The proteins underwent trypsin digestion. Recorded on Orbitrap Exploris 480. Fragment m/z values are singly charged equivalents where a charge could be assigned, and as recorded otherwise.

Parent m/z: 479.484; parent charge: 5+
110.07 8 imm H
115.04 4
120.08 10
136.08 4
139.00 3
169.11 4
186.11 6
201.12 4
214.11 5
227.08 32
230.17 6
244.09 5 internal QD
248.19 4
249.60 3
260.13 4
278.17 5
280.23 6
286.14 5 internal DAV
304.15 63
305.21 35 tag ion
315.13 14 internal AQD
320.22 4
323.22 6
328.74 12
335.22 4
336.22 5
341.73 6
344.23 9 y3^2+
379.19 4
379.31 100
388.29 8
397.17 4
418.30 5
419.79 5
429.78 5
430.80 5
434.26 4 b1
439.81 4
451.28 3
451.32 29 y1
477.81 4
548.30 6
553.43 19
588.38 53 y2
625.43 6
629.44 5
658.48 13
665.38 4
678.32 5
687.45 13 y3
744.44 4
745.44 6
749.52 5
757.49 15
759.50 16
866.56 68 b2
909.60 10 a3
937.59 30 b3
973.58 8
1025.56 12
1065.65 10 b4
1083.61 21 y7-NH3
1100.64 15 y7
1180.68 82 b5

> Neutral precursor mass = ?
2392.384 Da, where the mass equals 5 times (m/z − 1.00728).

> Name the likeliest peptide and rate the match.
[TMTpro]-EK[TMTpro]AQDLQDAVVHK[TMTpro]
Match confidence: firm, 99%

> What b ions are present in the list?
b1, b2, b3, b4 and b5.

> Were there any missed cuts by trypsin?
The missed-cleavage count is 1, with no cut after K2.